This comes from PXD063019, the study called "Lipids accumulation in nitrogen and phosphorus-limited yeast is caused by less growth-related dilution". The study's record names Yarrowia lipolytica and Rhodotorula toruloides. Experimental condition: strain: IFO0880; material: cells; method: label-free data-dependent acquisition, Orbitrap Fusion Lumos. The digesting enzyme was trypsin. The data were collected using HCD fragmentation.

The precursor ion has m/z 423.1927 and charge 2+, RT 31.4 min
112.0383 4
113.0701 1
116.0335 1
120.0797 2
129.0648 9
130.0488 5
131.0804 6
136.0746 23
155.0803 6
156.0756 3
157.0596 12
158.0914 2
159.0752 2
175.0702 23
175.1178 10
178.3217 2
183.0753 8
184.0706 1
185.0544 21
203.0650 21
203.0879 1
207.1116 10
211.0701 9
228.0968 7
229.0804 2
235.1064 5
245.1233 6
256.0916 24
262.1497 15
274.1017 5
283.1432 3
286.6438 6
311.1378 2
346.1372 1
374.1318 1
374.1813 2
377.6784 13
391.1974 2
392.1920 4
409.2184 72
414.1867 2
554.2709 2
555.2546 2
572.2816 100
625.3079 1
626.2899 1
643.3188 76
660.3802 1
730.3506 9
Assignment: N[Deamidated]SAYFSR
Estimated confidence: 0.99
Mods: deamidation on N1
Chemical formula: C37H52N10O13
Calculated mass: 844.3715 Da
Share of listed intensity explained: 83%
Bond coverage: 6 of 6
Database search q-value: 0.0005
Measured neutral mass: 844.371 Da
Peaks accounted for: y4 = 572.2816, y5 = 643.3188, y3 = 409.2184, b3-18 = 256.0916, a2 = 175.0702, immonium Y = 136.0746, b2 = 203.0650, b2-18 = 185.0544, y2 = 262.1497, y1 = 175.1178, int AY-28 = 207.1116, y6 = 730.3506, y4^2 = 286.6438, y2-17 = 245.1233, int SA-28 = 131.0804, b3 = 274.1017, int AY = 235.1064, y3-17 = 392.1920, int YF-28 = 283.1432, int SA = 159.0752, y4-17 = 555.2546, y1-17 = 158.0914, immonium F = 120.0797, p-18^2 = 414.1867, y4-18 = 554.2709, int YF = 311.1378, y5-18 = 625.3079, y5-17 = 626.2899